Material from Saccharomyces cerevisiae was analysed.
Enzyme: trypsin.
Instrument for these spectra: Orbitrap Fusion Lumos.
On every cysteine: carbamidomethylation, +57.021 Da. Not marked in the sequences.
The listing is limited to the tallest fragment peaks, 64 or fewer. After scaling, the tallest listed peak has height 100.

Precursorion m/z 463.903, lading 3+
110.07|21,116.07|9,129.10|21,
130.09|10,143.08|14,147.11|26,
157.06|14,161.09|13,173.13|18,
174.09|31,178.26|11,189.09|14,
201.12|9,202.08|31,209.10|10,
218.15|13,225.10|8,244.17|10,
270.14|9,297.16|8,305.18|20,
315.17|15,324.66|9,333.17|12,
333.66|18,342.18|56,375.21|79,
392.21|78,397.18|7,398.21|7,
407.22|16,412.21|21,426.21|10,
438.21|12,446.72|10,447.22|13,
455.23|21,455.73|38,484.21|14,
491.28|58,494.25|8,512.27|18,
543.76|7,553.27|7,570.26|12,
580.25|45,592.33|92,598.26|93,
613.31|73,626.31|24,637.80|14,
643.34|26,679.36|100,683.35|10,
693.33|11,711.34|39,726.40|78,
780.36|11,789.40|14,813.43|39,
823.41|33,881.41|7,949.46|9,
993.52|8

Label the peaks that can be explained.
110.07 = immonium H, 129.10 = y1-18, 130.09 = y1-17, 147.11 = y1, 161.09 = a2, 174.09 = internal SN-28, 189.09 = b2, 201.12 = y2-17, 202.08 = internal SN, 209.10 = internal AH, 218.15 = y2, 225.10 = internal HS, 297.16 = internal SNI-18, 305.18 = y3, 315.17 = internal SNI, 392.21 = y4, 397.18 = b4, 484.21 = b5, 491.28 = y5, 570.26 = a6, 580.25 = b6-18, 592.33 = y6, 598.26 = b6, 679.36 = y7, 683.35 = a7, 693.33 = b7-18, 711.34 = b7, 780.36 = b8-18, 881.41 = b9-18, 993.52 = y10

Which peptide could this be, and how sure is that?
STAHSNISTVSSAK - 0.99